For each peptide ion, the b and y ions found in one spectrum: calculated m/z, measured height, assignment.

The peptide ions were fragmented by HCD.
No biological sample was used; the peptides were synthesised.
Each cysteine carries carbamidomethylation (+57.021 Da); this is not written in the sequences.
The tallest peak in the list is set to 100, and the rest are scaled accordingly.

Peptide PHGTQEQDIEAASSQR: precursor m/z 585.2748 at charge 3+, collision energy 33
	[175.1190,10] (y1)
	[235.1190,9] (b2)
	[261.1270,4] (b5(2+))
	[303.1775,6] (y2)
	[325.6483,4] (b6(2+))
	[389.6776,7] (b7(2+))
	[390.2096,15] (y3)
	[447.1910,65] (b8(2+))
	[477.2416,51] (y4)
	[503.7331,4] (b9(2+))
	[521.2466,14] (b5)
	[548.2787,62] (y5)
	[568.2543,12] (b10(2+))
	[619.3158,89] (y6)
	[650.2892,24] (b6)
	[748.3584,100] (y7)
	[778.3478,10] (b7)
	[861.4424,14] (y8)
	[893.3748,75] (b8)
	[976.4694,12] (y9)
	[1006.4589,14] (b9)
	[1135.5015,7] (b10)

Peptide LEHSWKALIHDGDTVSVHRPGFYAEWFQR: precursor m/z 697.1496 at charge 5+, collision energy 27
	[175.1190,22] (y1)
	[225.6266,4] (y3(2+))
	[243.1339,23] (b2)
	[303.1775,24] (y2)
	[318.6663,13] (y4(2+))
	[380.1928,22] (b3)
	[450.2459,80] (y3)
	[467.2249,6] (b4)
	[483.2638,9] (b8(2+))
	[531.9285,15] (y12(3+))
	[535.2670,14] (b14(3+))
	[593.9620,22] (y14(3+))
	[608.3353,16] (b10(2+))
	[626.9848,5] (y15(3+))
	[630.3232,9] (b17(3+))
	[636.3253,100] (y4)
	[653.3042,19] (b5)
	[660.6674,13] (y16(3+))
	[665.8488,29] (b11(2+))
	[676.0095,9] (b18(3+))
	[694.3595,18] (b12(2+))
	[728.8597,11] (y11(2+))
	[751.8730,28] (b13(2+))
	[756.3591,28] (y19(3+))
	[765.3679,54] (y5)
	[781.3992,26] (b6)
	[797.3891,70] (y12(2+))
	[802.0454,18] (y20(3+))
	[802.3968,79] (b14(2+))
	[828.4241,37] (b22(3+))
	[836.4050,37] (y6)
	[846.9233,22] (y13(2+))
	[851.9310,14] (b15(2+))
	[852.4363,24] (b7)
	[877.4348,15] (y22(3+))
	[882.7786,22] (b23(3+))
	[890.4393,89] (y14(2+))
	[895.4470,26] (b16(2+))
	[906.4576,30] (b24(3+))
	[949.4718,27] (b25(3+))

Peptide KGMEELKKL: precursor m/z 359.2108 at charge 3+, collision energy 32
	[132.1019,45] (y1)
	[186.1237,7] (b2)
	[251.1916,24] (y4(2+))
	[260.1969,100] (y2)
	[317.1642,19] (b3)
	[380.2342,7] (y6(2+))
	[388.2918,65] (y3)
	[446.2068,12] (b4)
	[474.2652,18] (y8(2+))
	[501.3759,22] (y4)
	[575.2494,11] (b5)
	[630.4185,10] (y5)
	[759.4611,32] (y6)
	[816.4284,15] (b7)

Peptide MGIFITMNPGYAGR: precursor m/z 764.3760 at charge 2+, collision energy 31
	[175.1190,5] (y1)
	[189.0692,16] (b2)
	[232.1404,4] (y2)
	[302.1533,43] (b3)
	[303.1775,4] (y3)
	[449.2217,21] (b4)
	[466.2408,2] (y4)
	[483.7267,1] (y9(2+))
	[523.2623,3] (y5)
	[562.3058,4] (b5)
	[613.8030,1] (y11(2+))
	[620.3151,49] (y6)
	[663.3535,3] (b6)
	[734.3580,32] (y7)
	[865.3985,36] (y8)
	[908.4368,1] (b8)
	[966.4462,100] (y9)
	[1062.5111,1] (b10)
	[1079.5303,42] (y10)
	[1226.5986,27] (y11)
	[1396.7042,2] (y13)

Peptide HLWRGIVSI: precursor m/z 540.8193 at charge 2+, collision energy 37
	[110.0706,100] (immonium H)
	[132.1019,55] (y1)
	[219.1339,39] (y2)
	[251.1503,26] (b2)
	[382.2217,28] (b6(2+))
	[763.4362,26] (b6)
	[830.4883,88] (y7)
	[943.5724,43] (y8)

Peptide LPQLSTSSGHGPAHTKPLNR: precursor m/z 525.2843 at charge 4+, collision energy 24
	[175.1190,3] (y1)
	[211.1441,23] (b2)
	[250.1530,3] (y4(2+))
	[314.2005,2] (y5(2+))
	[339.2027,14] (b3)
	[364.7243,8] (y6(2+))
	[402.2459,2] (y3)
	[409.8950,10] (y11(3+))
	[428.9022,4] (y12(3+))
	[452.2867,10] (b4)
	[457.5652,2] (b14(3+))
	[457.9128,6] (y13(3+))
	[486.9235,8] (y14(3+))
	[491.2478,6] (b15(3+))
	[499.2987,61] (y4)
	[504.7591,7] (b10(2+))
	[517.2987,10] (y9(2+))
	[520.6061,13] (y15(3+))
	[533.2698,6] (b11(2+))
	[533.9461,36] (b16(3+))
	[545.8094,28] (y10(2+))
	[549.6168,45] (y16(3+))
	[587.3115,61] (y17(3+))
	[614.3389,7] (y11(2+))
	[627.3937,4] (y5)
	[629.9976,73] (y18(3+))
	[642.8496,3] (y12(2+))
	[662.3486,100] (y19(3+))
	[685.8442,9] (b14(2+))
	[728.4413,4] (y6)
	[729.8817,5] (y14(2+))
	[736.3680,3] (b15(2+))
	[780.4055,6] (y15(2+))
	[823.9215,16] (y16(2+))
	[880.4636,9] (y17(2+))

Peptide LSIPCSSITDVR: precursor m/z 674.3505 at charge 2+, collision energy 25
	[175.1190,1] (y1)
	[201.1234,4] (b2)
	[274.1874,7] (y2)
	[314.2074,1] (b3)
	[389.2087,1] (y7(2+))
	[389.2143,1] (y3)
	[411.2602,1] (b4)
	[469.2240,1] (y8(2+))
	[490.2620,1] (y4)
	[517.7504,100] (y9(2+))
	[571.2908,1] (b5)
	[574.2924,12] (y10(2+))
	[603.3461,1] (y5)
	[617.8085,1] (y11(2+))
	[658.3229,1] (b6)
	[690.3781,2] (y6)
	[777.4101,4] (y7)
	[937.4407,3] (y8)
	[1034.4935,37] (y9)
	[1074.5135,1] (b10)
	[1147.5776,1] (y10)
	[1234.6096,1] (y11)

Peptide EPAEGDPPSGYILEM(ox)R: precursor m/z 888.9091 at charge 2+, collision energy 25
	[175.1190,3] (y1)
	[298.1397,3] (b3)
	[322.1544,6] (y2)
	[427.1823,4] (b4)
	[451.1969,7] (y3)
	[484.2038,1] (b5)
	[541.2710,1] (y9(2+))
	[564.2810,11] (y4)
	[589.7974,100] (y10(2+))
	[599.2308,17] (b6)
	[677.3651,7] (y5)
	[740.3428,2] (y13(2+))
	[775.8614,1] (y14(2+))
	[824.3878,3] (y15(2+))
	[840.4284,4] (y6)
	[897.4499,5] (y7)
	[984.4819,3] (y8)
	[1081.5347,12] (y9)
	[1178.5874,80] (y10)
	[1213.5371,1] (b12)
	[1293.6144,4] (y11)
	[1350.6359,9] (y12)
	[1479.6785,1] (y13)
	[1550.7156,1] (y14)

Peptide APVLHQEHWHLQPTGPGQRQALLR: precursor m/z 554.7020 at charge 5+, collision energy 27
	[169.0972,10] (b2)
	[175.1190,4] (y1)
	[268.1656,5] (b3)
	[346.8771,5] (y9(3+))
	[431.9177,27] (y12(3+))
	[471.2856,2] (y8(2+))
	[492.9214,17] (b12(3+))
	[519.8120,13] (y9(2+))
	[548.3227,31] (y10(2+))
	[549.7776,2] (b9(2+))
	[557.9849,2] (y15(3+))
	[558.9548,2] (b14(3+))
	[598.8466,6] (y11(2+))
	[610.3129,8] (b16(3+))
	[618.3071,11] (b10(2+))
	[620.0114,5] (y16(3+))
	[629.3201,2] (b17(3+))
	[647.3729,100] (y12(2+))
	[665.6976,3] (y17(3+))
	[674.8491,12] (b11(2+))
	[708.7119,3] (y18(3+))
	[711.4022,5] (y13(2+))
	[738.8784,20] (b12(2+))
	[751.3980,5] (y19(3+))
	[767.9443,2] (y14(2+))
	[775.4097,2] (b7)
	[797.0844,3] (y20(3+))
	[834.7791,4] (y21(3+))
	[836.4737,2] (y15(2+))

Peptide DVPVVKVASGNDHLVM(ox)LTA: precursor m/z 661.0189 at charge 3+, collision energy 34
	[191.1026,100] (y2)
	[215.1026,40] (b2)
	[312.1554,17] (b3)
	[411.2238,18] (b4)
	[451.2221,3] (y4)
	[510.2922,11] (b5)
	[659.8411,29] (b13(2+))
	[716.3832,16] (b14(2+))
	[737.4556,5] (b7)
	[765.9174,16] (b15(2+))
	[808.4927,3] (b8)
	[835.4507,5] (y16(2+))
	[839.4351,41] (b16(2+))
	[883.9771,4] (y17(2+))
	[895.9771,5] (b17(2+))
	[1181.6161,3] (b12)

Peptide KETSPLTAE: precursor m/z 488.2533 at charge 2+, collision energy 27
	[148.0604,100] (y1)
	[219.0975,99] (y2)
	[258.1448,9] (b2)
	[272.1423,3] (b5(2+))
	[320.1452,21] (y3)
	[328.6843,2] (b6(2+))
	[359.1925,7] (b3)
	[379.2082,20] (b7(2+))
	[414.7267,3] (b8(2+))
	[433.2293,1] (y4)
	[446.2245,15] (b4)
	[530.2820,12] (y5)
	[543.2773,6] (b5)
	[617.3141,2] (y6)
	[656.3614,41] (b6)
	[718.3618,1] (y7)
	[757.4091,53] (b7)
	[828.4462,32] (b8)

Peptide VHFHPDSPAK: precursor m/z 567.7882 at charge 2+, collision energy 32
	[147.1128,22] (y1)
	[237.1346,100] (b2)
	[315.2027,19] (y3)
	[384.2030,42] (b3)
	[402.2347,29] (y4)
	[449.7245,11] (y8(2+))
	[518.2540,35] (y9(2+))
	[521.2619,17] (b4)
	[614.3144,87] (y6)
	[733.3416,21] (b6)
	[751.3734,42] (y7)
	[898.4418,62] (y8)

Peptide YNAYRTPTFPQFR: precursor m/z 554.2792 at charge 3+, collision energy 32
	[175.1190,6] (y1)
	[274.1530,21] (y4(2+))
	[278.1135,17] (b2)
	[322.1874,4] (y2)
	[334.6612,1] (b5(2+))
	[347.6872,2] (y5(2+))
	[349.1506,3] (b3)
	[446.7374,1] (y7(2+))
	[450.2459,8] (y3)
	[547.2987,66] (y4)
	[575.3118,8] (y9(2+))
	[656.8435,26] (y10(2+))
	[668.3151,1] (b5)
	[692.3621,100] (y11(2+))
	[694.3671,12] (y5)
	[749.3835,67] (y12(2+))
	[769.3628,3] (b6)
	[795.4148,5] (y6)
	[892.4676,8] (y7)
	[967.4632,7] (b8)
	[993.5153,5] (y8)
	[1114.5316,2] (b9)

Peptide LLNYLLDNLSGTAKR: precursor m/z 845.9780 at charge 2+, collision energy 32
	[175.1190,40] (y1)
	[227.1754,39] (b2)
	[303.2139,5] (y2)
	[341.2183,69] (b3)
	[374.2510,8] (y3)
	[475.2987,4] (y4)
	[481.2567,1] (y9(2+))
	[504.2816,42] (b4)
	[532.3202,16] (y5)
	[537.7988,5] (y10(2+))
	[594.3408,6] (y11(2+))
	[617.3657,16] (b5)
	[619.3522,41] (y6)
	[675.8724,9] (y12(2+))
	[730.4498,2] (b6)
	[732.4363,16] (y7)
	[732.8939,20] (y13(2+))
	[789.4359,6] (y14(2+))
	[845.4767,2] (b7)
	[846.4792,100] (y8)
	[959.5197,2] (b8)
	[961.5061,71] (y9)
	[1072.6038,1] (b9)
	[1074.5902,90] (y10)
	[1187.6743,46] (y11)
	[1350.7375,17] (y12)
	[1464.7805,14] (y13)